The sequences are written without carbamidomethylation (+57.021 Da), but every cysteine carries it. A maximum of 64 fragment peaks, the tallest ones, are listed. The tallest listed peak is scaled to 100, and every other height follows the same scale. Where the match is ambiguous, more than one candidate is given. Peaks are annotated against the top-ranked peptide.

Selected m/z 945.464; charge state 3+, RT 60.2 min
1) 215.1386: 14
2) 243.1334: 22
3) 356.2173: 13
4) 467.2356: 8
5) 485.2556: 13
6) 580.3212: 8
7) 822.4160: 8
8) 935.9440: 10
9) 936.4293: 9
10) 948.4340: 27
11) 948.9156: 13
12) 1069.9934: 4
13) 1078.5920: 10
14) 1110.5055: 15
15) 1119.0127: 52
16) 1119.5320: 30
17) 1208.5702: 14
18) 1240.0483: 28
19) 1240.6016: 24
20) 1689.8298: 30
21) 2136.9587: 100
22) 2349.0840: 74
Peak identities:
| m/z | ion |
|---|---|
| 215.14 | a2 |
| 243.13 | b2 |
| 356.22 | b3 |
| 485.26 | b4 |
| 948.43 | y16++ |
| 1110.51 | y19-NH3++ |
| 1119.01 | y19++ |
Suggested sequence: ELIEIVNQGESIVHDTETKM(ox)EEFK
Confidence: 0.60
Neutral mass: 2833.370 Da

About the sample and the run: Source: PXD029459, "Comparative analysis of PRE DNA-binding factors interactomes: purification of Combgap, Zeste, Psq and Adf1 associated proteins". Sample: Drosophila melanogaster. S2 nuclear extract immunoprecipitated with antibody-coupled protein A Sepharose, SDS elution, TCA precipitation, SDC reduction/alkylation, trypsin digestion, SDB-RPS StageTip cleanup; nanoLC C18 reverse phase, Orbitrap Fusion Lumos, DDA with HCD. Digestion enzyme: trypsin. Mass spectrometer: Orbitrap Fusion Lumos.